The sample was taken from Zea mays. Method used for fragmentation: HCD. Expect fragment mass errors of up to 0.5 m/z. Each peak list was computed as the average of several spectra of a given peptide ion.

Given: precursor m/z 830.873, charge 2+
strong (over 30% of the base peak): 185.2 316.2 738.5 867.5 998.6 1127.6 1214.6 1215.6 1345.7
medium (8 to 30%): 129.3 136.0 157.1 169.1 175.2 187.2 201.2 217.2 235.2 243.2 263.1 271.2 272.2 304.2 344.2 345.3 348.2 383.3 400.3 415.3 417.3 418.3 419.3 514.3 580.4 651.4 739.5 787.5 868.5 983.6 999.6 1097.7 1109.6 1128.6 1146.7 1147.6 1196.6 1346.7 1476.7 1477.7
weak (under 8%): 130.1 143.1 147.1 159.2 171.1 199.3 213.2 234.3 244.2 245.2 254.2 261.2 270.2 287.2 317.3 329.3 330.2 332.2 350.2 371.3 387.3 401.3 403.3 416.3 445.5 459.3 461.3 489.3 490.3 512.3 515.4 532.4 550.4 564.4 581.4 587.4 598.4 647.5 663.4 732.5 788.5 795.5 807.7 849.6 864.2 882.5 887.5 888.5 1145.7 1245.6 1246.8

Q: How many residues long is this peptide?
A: Its length is 14 residues.

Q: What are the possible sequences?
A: ALMMSEMESAYLER
Match confidence: confident

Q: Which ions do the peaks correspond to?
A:
175.2 y1
304.2 y2
417.3 y3
580.4 y4
651.4 y5
738.5 y6
867.5 y7
998.6 y8
1127.6 y9
564.4 y9(2+)
1214.6 y10
1345.7 y11
1476.7 y12
795.5 y13(2+)
185.2 b2
316.2 b3
663.4 b6
287.2 y2-NH3
400.3 y3-NH3
849.6 y7-H2O
1109.6 y9-H2O
1196.6 y10-H2O
157.1 y1-H2O or a2
581.4 y4 iso1
739.5 y6 iso1
868.5 y7 iso1
999.6 y8 iso1
1128.6 y9 iso1
1215.6 y10 iso1
1346.7 y11 iso1
1477.7 y12 iso1

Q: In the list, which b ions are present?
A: b2, b3 and b6.